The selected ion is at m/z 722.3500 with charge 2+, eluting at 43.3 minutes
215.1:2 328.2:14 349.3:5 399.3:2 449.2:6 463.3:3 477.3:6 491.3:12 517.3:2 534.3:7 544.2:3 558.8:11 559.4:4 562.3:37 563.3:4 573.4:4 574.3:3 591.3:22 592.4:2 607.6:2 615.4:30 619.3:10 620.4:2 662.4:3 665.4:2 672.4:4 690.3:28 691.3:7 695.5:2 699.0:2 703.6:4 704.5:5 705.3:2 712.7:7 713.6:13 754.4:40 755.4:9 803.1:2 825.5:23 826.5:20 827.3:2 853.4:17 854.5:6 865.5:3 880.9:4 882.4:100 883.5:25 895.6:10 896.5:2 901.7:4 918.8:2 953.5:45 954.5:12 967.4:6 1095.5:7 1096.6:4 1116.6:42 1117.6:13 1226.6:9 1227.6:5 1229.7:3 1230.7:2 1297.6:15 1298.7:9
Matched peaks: 349.3: y3, 477.3: y4, 591.3: y5, 754.4: y6, 825.5: y7, 882.4: y8, 953.5: y9, 1116.6: y10, 558.8: y10++, 1229.7: y11, 615.4: y11++, 215.1: b2, 328.2: b3, 491.3: b4, 562.3: b5, 619.3: b6, 690.3: b7, 853.4: b8, 967.4: b9, 1095.5: b10, 1226.6: b11, 1297.6: b12, 865.5: y8-NH3, 544.2: b5-H2O, 672.4: b7-H2O, 463.3: a4, 534.3: a5, 662.4: a7, 713.6: p-H2O++, 563.3: b5 M+1, 592.4: y5 M+1, 620.4: b6 M+1, 691.3: b7 M+1, 755.4: y6 M+1, 854.5: b8 M+1, 883.5: y8 M+1, 954.5: y9 M+1, 1096.6: b10 M+1, 1117.6: y10 M+1, 1227.6: b11 M+1, 1230.7: y11 M+1, 1298.7: b12 M+1
Proposed peptide: DVIYAGAYNQMAK (99%)
Modifications: none | Calculated mass: 1442.6864 Da | Precursor error: -0.7 ppm | Matched intensity: 87% | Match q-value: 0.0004 | Neutral mass: 1442.685 Da

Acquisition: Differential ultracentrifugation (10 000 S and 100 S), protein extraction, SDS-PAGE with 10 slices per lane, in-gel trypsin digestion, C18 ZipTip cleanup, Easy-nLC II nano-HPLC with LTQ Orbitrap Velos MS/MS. Sample details: run type: fraction series; organism: Methanosaeta and Candidatus Velamenicoccus archaeovorus (enrichment culture); material: cells; medium: methanogenic medium with limonene as carbon source; fraction: gel slice 10. Proteins were cut into peptides with trypsin. Note that the data were acquired on LTQ Orbitrap Velos with CID fragmentation. Fragment m/z values are accurate only to about 0.5.